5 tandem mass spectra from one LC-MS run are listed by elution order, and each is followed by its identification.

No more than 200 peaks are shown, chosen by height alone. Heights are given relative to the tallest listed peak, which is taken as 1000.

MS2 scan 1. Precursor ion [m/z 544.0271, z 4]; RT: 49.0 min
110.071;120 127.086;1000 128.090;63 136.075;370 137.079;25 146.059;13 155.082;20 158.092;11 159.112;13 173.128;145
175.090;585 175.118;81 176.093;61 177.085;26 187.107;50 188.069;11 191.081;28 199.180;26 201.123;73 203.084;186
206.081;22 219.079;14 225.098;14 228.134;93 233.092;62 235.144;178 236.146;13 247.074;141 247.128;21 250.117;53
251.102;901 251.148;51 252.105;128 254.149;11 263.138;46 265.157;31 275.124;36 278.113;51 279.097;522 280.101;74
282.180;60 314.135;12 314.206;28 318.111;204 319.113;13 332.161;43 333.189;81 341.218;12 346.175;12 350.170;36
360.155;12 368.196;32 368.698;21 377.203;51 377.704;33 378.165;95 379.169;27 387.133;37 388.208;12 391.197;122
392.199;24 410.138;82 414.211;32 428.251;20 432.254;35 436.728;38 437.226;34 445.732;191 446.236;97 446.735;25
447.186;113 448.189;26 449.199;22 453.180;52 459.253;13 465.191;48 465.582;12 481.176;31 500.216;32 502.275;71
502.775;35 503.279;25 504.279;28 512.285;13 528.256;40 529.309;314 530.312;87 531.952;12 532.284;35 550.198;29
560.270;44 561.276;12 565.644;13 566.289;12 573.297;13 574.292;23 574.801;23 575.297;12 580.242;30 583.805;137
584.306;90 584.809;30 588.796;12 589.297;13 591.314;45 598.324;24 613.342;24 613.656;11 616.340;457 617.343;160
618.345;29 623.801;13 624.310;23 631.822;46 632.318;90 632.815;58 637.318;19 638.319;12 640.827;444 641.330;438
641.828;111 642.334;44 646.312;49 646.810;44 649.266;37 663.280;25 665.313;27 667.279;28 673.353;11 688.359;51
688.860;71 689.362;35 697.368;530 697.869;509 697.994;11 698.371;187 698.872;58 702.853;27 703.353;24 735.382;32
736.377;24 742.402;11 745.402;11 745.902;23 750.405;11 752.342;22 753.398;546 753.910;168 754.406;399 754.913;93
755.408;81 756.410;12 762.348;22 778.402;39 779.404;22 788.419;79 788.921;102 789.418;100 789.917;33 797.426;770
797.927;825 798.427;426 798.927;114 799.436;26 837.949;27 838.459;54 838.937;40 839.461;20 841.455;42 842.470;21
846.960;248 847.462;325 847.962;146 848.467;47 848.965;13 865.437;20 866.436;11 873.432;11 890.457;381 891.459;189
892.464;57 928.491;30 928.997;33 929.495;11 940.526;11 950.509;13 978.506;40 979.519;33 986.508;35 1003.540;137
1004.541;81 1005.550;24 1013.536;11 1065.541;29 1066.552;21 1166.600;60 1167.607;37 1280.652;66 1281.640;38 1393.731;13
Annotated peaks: y1 175.118, y3 333.189, y4 432.254, y5 529.309, y5^2+ 265.157, y6 616.340, y7 753.398, y7^2+ 377.203, y8 890.457, y8^2+ 445.732, y9 1003.540, y9^2+ 502.275, y10 1166.600, y10^2+ 583.805, y11 1280.652, y11^2+ 640.827, y12 1393.731, y12^2+ 697.368, y13^2+ 753.910, y14^2+ 797.426, y14^3+ 531.952, y15^2+ 846.960, y16^2+ 928.491, b2 203.084, b3 318.111, b4 481.176, b5 580.242, b6 667.279, y1-17 158.092, y5-17 512.285, y6-18 598.324, y7-18 735.382, y7-18^2+ 368.196, y8-17 873.432, y8-18^2+ 436.728, y9-17 986.508, y10-18^2+ 574.801, y11-18^2+ 631.822, y11-17^2+ 632.318, y12-18^2+ 688.359, y12-17^2+ 688.860, y13-17^2+ 745.402, y14-18^2+ 788.419, y15-18^2+ 837.949, b6-18 649.266, b7-18 762.348, a2 175.090, a4 453.180, internal VS-28 159.112, internal SI-28 173.128, internal VS 187.107, internal SI 201.123, internal MD-28 219.079, internal HS 225.098, internal IN 228.134, internal YV-28 235.144, internal MD 247.074, internal HH-28 247.128, internal NY-28 250.117, internal DY-28 251.102, internal LH 251.148, internal PVG 254.149, internal YV 263.138, internal HH 275.124, internal NY 278.113, internal DY 279.097, internal SII 314.206, internal YVS-18 332.161, internal IIN 341.218, internal YVS 350.170, internal DYV 378.165, internal LHH 388.208, internal INY 391.197, internal MDY 410.138, internal YLH 414.211, internal SIIN 428.251, internal IINY 504.279, internal NYLH 528.256, imm H 110.071, imm Y 136.075, imm Y iso1 137.079, a2 iso1 176.093, internal YV-28 iso1 236.146, internal DY-28 iso1 252.105, internal DY iso1 280.101, b3 iso1 319.113, y7-18^2+ iso1 368.698, y7^2+ iso1 377.704, internal DYV iso1 379.169, internal INY iso1 392.199, y8-18^2+ iso1 437.226, y8^2+ iso1 446.236, y8^2+ iso2 446.735, y9^2+ iso1 502.775, y9^2+ iso2 503.279, y5 iso1 530.312, y10^2+ iso1 584.306, y10^2+ iso2 584.809, y6 iso1 617.343, y6 iso2 618.345, y11-17^2+ iso1 632.815, y11^2+ iso1 641.330, y11^2+ iso2 641.828, y11^2+ iso3 642.334, y12-17^2+ iso1 689.362, y12^2+ iso1 697.869, y12^2+ iso2 698.371, y12^2+ iso3 698.872, y7 iso1 754.406, y7 iso2 755.408, y7 iso3 756.410, y14-18^2+ iso1 788.921, y14-18^2+ iso2 789.418, y14-18^2+ iso3 789.917, y14^2+ iso1 797.927, y14^2+ iso2 798.427, y14^2+ iso3 798.927, y15^2+ iso1 847.462, y15^2+ iso2 847.962, y15^2+ iso3 848.467, y8 iso1 891.459, y8 iso2 892.464, y16^2+ iso1 928.997, y16^2+ iso2 929.495, y9 iso1 1004.541, y9 iso2 1005.550, y10 iso1 1167.607
ID: AMDYVSIINYLHHSPVGTR (prob. 0.99)
Elemental formula: C97H149N27O28S | Cleavages seen: 16 of 18 | Protein match: Protein O-mannose kinase (POMK, Q9H5K3)

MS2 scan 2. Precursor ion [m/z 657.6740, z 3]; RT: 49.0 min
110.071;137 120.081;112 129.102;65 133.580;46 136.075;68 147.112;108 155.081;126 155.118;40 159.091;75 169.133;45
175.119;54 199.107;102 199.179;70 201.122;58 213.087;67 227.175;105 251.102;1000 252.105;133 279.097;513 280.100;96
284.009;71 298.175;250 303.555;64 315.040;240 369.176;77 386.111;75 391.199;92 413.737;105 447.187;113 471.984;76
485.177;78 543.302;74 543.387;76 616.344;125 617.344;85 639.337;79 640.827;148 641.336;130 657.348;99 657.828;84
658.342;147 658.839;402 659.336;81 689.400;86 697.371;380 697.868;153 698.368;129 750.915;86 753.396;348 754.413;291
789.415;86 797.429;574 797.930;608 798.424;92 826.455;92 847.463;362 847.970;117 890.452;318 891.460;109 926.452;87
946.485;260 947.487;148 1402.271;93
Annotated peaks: y1 175.119, y6 616.344, y7 753.396, y8 890.452, y11^2+ 640.827, y12^2+ 697.371, y14^2+ 797.429, b2 279.097, b4-18 447.187, a2 251.102, internal II-28 199.179, internal SI 201.122, internal II 227.175, internal INY 391.199, imm H 110.071, imm Y 136.075, a2 iso1 252.105, b2 iso1 280.100, y6 iso1 617.344, y12^2+ iso1 697.868, y12^2+ iso2 698.368, y14^2+ iso1 797.930, y8 iso1 891.460
ID: DYVSIINYLHHSPVGTR (prob. 0.99)
Elemental formula: C89H135N25O26 | Cleavages seen: 8 of 16 | Protein match: Protein O-mannose kinase (POMK, Q9H5K3)

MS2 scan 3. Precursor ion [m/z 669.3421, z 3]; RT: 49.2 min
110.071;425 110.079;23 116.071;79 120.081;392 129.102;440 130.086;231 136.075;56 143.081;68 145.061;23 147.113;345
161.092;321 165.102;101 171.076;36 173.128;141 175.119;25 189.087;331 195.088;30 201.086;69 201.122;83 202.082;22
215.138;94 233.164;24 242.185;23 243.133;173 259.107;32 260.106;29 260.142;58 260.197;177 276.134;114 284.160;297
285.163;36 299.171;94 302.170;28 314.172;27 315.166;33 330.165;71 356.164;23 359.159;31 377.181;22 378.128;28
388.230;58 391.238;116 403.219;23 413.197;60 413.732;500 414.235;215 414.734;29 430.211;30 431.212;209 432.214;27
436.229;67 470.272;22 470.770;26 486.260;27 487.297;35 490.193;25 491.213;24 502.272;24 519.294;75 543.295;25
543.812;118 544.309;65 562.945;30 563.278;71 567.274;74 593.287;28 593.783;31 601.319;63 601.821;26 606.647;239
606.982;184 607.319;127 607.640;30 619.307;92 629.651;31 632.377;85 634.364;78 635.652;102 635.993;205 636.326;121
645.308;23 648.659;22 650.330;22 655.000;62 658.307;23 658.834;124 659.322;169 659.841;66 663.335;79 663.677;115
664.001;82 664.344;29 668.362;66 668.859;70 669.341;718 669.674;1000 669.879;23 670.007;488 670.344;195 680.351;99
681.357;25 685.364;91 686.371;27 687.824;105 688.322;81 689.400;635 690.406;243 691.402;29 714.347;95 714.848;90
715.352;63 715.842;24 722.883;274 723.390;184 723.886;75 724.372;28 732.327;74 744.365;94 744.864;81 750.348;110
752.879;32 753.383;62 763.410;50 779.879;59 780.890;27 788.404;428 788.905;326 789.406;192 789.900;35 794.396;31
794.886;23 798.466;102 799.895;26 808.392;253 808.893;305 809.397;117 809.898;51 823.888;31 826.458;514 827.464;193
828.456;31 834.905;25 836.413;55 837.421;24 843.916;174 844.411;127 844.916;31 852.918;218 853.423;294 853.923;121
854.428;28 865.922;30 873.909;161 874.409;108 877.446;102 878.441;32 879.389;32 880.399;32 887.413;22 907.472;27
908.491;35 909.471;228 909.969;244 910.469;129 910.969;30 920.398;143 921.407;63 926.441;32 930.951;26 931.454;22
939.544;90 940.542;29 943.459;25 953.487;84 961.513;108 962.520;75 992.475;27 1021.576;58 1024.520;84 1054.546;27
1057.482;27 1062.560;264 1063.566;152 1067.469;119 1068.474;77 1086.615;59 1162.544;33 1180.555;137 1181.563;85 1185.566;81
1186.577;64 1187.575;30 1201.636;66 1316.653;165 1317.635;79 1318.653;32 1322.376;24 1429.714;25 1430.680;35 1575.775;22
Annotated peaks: y1 147.113, y2 260.197, y3 391.238, y4 519.294, y5 632.377, y6 689.400, y7 826.458, y7^2+ 413.732, y8 939.544, y8^2+ 470.272, y9 1086.615, y9^2+ 543.812, y10 1201.636, y10^2+ 601.319, y11 1316.653, y11^2+ 658.834, y12^2+ 722.883, y13 1575.775, y13^2+ 788.404, y14^2+ 852.918, y15^2+ 909.471, y15^3+ 606.647, b2 189.087, b3 302.170, b4 431.212, b8 920.398, b9 1067.469, b10 1180.555, b11 1317.635, b12^2+ 687.824, b13^2+ 744.365, b14^2+ 808.392, b15^2+ 873.909, y1-18 129.102, y1-17 130.086, y2-18 242.185, y4-17 502.272, y11-17^2+ 650.330, y13-17^2+ 779.879, y14-18^2+ 843.916, b2-18 171.076, b3-18 284.160, b4-18 413.197, b10-18 1162.544, a2 161.092, a4 403.219, p-18^3+ 663.335, p^3+ 669.341, internal SL-28 173.128, internal HG 195.088, internal SL 201.122, internal LE-28 215.138, internal LE 243.133, internal QM 260.106, internal MK 260.142, internal GLQ 299.171, internal SLE 330.165, internal DDF 378.128, internal GLQM 430.211, internal HGLQ 436.229, internal MKDD 490.193, internal DDFL 491.213, imm H 110.071, imm F 120.081, b3-18 iso1 285.163, y7^2+ iso1 414.235, y7^2+ iso2 414.734, b4 iso1 432.214, y8^2+ iso1 470.770, y9^2+ iso1 544.309, y10^2+ iso1 601.821, y15^3+ iso1 606.982, y15^3+ iso2 607.319, p^3+ iso1 669.674, p^3+ iso2 670.007, p^3+ iso3 670.344, b12^2+ iso1 688.322, y6 iso1 690.406, y12^2+ iso1 723.390, y12^2+ iso2 723.886, b13^2+ iso1 744.864, y13^2+ iso1 788.905, y13^2+ iso2 789.406, b14^2+ iso1 808.893, b14^2+ iso2 809.397, b14^2+ iso3 809.898, y7 iso1 827.464, y14-18^2+ iso1 844.411, y14-18^2+ iso2 844.916, y14^2+ iso1 853.423, y14^2+ iso2 853.923, y14^2+ iso3 854.428, b15^2+ iso1 874.409, y15^2+ iso1 909.969, y15^2+ iso2 910.469, y15^2+ iso3 910.969, b8 iso1 921.407, y8 iso1 940.542, b9 iso1 1068.474, b10 iso1 1181.563
ID: TSLEMKDDFLHGLQMLK (prob. 0.99)
Elemental formula: C88H144N22O27S2 | Cleavages seen: 15 of 16 | Protein match: Protein O-mannose kinase (POMK, Q9H5K3)

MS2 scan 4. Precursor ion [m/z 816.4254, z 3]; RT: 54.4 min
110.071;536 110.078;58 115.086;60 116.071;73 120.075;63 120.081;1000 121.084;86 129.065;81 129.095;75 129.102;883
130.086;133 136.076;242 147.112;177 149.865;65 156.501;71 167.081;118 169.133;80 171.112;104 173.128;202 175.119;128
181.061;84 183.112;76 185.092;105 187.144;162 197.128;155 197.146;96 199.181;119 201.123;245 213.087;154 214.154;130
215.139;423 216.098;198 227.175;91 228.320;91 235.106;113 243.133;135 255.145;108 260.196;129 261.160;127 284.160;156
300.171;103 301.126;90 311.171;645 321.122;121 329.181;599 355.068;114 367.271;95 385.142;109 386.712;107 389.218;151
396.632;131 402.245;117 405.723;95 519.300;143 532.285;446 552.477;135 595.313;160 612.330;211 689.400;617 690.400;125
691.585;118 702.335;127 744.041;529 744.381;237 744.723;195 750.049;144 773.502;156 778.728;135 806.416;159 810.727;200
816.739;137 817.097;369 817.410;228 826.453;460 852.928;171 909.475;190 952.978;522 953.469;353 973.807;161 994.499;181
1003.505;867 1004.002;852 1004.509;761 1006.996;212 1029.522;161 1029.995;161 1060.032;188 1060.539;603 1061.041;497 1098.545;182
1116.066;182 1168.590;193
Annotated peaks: y1 147.112, y2 260.196, y4 519.300, y6 689.400, y7 826.453, y14^2+ 852.928, y15^2+ 909.475, y16^2+ 952.978, y18^2+ 1060.032, y20^3+ 778.728, b2 201.123, b3 329.181, b9 1003.505, y1-18 129.102, y1-17 130.086, y17-18^2+ 994.499, b2-18 183.112, b3-18 311.171, b6-18 612.330, a2 173.128, internal GL 171.112, internal LT-28 187.144, internal LT-18 197.128, internal LT 215.139, internal SQ 216.098, internal LE 243.133, internal FL 261.160, imm H 110.071, imm F 120.081, imm F iso1 121.084, y6 iso1 690.400, b9 iso1 1004.509
ID: LSQLTSLEMKDDFLHGLQMLK (prob. 0.99)
Elemental formula: C108H179N27O33S2 | Cleavages seen: 12 of 20 | Protein match: Protein O-mannose kinase (POMK, Q9H5K3)

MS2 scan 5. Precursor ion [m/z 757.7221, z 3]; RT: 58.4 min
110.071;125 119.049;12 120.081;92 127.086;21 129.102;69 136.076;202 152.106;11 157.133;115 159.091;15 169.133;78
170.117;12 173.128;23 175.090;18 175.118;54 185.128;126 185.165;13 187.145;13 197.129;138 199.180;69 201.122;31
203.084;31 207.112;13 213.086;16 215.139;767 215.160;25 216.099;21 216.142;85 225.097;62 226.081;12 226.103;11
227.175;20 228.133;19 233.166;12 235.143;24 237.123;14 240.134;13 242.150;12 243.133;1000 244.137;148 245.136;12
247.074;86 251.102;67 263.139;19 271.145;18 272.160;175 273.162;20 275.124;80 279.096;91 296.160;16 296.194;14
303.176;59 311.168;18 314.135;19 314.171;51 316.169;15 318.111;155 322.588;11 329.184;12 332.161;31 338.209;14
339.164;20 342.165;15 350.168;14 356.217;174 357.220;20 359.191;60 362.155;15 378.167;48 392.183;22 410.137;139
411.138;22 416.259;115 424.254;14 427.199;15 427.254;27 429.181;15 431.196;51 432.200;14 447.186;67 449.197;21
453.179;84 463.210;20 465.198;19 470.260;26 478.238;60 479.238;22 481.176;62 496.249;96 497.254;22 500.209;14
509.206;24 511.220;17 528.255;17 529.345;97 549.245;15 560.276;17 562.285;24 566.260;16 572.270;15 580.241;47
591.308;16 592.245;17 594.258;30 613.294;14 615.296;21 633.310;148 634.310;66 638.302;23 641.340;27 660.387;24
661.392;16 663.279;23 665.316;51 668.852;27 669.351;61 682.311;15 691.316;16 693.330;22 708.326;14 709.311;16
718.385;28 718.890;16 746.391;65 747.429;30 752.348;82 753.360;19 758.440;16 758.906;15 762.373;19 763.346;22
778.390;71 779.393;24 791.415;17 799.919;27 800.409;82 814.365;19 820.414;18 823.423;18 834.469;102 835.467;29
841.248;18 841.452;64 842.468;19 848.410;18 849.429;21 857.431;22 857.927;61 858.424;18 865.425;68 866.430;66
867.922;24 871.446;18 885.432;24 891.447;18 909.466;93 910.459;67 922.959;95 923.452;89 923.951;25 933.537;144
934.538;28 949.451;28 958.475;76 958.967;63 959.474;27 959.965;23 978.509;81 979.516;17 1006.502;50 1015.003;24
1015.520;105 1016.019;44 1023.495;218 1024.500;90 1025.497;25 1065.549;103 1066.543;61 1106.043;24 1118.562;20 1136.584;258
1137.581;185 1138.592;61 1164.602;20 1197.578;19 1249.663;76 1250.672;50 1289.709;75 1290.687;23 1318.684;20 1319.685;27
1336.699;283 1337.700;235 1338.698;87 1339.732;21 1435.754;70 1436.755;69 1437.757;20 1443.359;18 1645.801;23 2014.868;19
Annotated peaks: y3 272.160, y4 359.191, y5 496.249, y6 633.310, y7 746.391, y9 1023.495, y10 1136.584, y11 1249.663, y12 1336.699, y12^2+ 668.852, y13 1435.754, y13^2+ 718.385, y14^2+ 799.919, y15^2+ 857.431, y16^2+ 922.959, y17^2+ 958.475, y18^2+ 1015.003, b2 243.133, b3 356.217, b4 427.254, y5-18 478.238, y6-18 615.296, y8-18 891.447, y10-18 1118.562, y10-17^2+ 560.276, y12-18 1318.684, y18-17^2+ 1006.502, b3-18 338.209, a2 215.139, internal LA-28 157.133, internal PV-28 169.133, internal SI-28 173.128, internal AM-28 175.090, internal LA 185.128, internal PV 197.129, internal II-28 199.180, internal SI 201.122, internal AM 203.084, internal HS 225.097, internal II 227.175, internal IN 228.133, internal YV-28 235.143, internal MD 247.074, internal DY-28 251.102, internal YV 263.139, internal HH 275.124, internal DY 279.096, internal ELA-18 296.160, internal ELA 314.171, internal LAM 316.169, internal AMD 318.111, internal YVS-18 332.161, internal YVS 350.168, internal HHS 362.155, internal DYV 378.167, internal MDY 410.137, internal LAMD 431.196, internal DYVS 465.198, internal AMDY 481.176, internal MDYV 509.206, internal NYLH 528.255, imm H 110.071, imm Y 136.076, a2 iso1 216.142, internal HS iso1 226.103, b2 iso1 244.137, y3 iso1 273.162, b3 iso1 357.220, internal MDY iso1 411.138, internal LAMD iso1 432.200, y5-18 iso1 479.238, y5 iso1 497.254, y6 iso1 634.310, y13^2+ iso1 718.890, y9 iso1 1024.500, y9 iso2 1025.497, y10 iso1 1137.581, y10 iso2 1138.592, y11 iso1 1250.672, y12-18 iso1 1319.685, y12 iso1 1337.700, y12 iso2 1338.698, y13 iso1 1436.755, y13 iso2 1437.757
ID: LELAMDYVSIINYLHHSPVG (prob. 0.99)
Elemental formula: C104H159N25O30S | Cleavages seen: 15 of 19 | Protein match: Protein O-mannose kinase (POMK, Q9H5K3)

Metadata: Material from Homo sapiens was analysed. Peptide fragmentation: HCD.